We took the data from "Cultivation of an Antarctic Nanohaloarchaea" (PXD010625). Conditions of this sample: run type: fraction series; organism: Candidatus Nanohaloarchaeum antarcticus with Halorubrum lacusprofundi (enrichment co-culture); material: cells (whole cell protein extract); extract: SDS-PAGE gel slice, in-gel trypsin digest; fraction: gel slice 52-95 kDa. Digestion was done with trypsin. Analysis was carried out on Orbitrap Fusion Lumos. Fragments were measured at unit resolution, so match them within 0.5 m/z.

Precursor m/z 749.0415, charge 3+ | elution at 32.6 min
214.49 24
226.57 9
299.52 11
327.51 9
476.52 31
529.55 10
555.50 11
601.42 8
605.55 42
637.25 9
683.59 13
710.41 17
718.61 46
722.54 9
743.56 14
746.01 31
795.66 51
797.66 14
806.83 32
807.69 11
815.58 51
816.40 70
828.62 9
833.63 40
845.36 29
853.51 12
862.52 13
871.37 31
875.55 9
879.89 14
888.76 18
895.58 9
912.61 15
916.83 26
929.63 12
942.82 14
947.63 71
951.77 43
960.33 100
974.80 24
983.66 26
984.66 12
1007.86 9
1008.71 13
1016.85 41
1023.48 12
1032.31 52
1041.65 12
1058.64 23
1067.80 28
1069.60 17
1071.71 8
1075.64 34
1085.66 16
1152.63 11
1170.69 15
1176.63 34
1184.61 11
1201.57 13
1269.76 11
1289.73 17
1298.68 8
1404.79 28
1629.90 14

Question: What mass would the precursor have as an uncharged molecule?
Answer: The value is 2244.103 Da, the product of (m/z − 1.00728) and 3.

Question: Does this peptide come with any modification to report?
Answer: Yes. Modification list: carbamidomethylation on C5.

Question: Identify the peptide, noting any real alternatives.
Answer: {"GGVIC[Carbamidomethyl]EPKDLTQNDLESLTR": 0.99}

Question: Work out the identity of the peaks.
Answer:
214.49  b3
327.51  b4
476.52  y4
605.55  y5
718.61  y6
806.83  y14-H2O++
815.58  y14++
833.63  y7
947.63  y8
960.33  y16++
1007.86  y17-H2O++
1016.85  y17++
1058.64  y9-NH3
1069.60  b10
1075.64  y9
1170.69  b11
1176.63  y10
1289.73  y11
1298.68  b12
1404.79  y12
1629.90  y14

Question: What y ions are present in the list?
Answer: y4, y5, y6, y7, y8, y9, y10, y11, y12, y14, y16 and y17.

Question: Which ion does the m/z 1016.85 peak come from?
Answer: The ion y17++ gives the peak at m/z 1016.85; it corresponds to the last 17 residues (ICEPKDLTQNDLESLTR), charge 2+.

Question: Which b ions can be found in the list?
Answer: b3, b4, b10, b11 and b12.

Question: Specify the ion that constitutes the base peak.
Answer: What appears at m/z 960.33 is y16++, namely the last 16 residues (CEPKDLTQNDLESLTR), charge 2+.